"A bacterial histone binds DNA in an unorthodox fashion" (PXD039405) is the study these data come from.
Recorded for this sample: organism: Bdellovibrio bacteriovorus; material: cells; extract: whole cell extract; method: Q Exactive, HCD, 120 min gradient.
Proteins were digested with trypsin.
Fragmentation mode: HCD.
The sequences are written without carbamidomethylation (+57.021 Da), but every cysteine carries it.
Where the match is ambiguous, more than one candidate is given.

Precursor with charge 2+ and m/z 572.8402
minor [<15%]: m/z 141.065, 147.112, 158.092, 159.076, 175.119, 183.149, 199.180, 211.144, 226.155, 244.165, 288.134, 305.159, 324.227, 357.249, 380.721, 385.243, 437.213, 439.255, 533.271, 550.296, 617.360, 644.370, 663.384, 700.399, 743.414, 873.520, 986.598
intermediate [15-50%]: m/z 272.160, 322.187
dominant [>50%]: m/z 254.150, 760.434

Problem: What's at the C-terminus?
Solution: Arginine, i.e. R.

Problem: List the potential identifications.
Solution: GTIIPILDFR
Confidence: secure

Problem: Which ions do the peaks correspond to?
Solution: 141.065 is b2-H2O, 158.092 is y1-NH3, 159.076 is b2, 175.119 is y1, 183.149 is int. IP-CO, 211.144 is int. IP, 244.165 is a3, 254.150 is b3-H2O, 272.160 is b3, 305.159 is y2-NH3, 322.187 is y2, 324.227 is int. IIP, 357.249 is a4, 380.721 is y6++, 385.243 is b4, 437.213 is y3, 439.255 is int. PILD, 533.271 is y4-NH3, 550.296 is y4, 663.384 is y5, 743.414 is y6-NH3, 760.434 is y6, 873.520 is y7, 986.598 is y8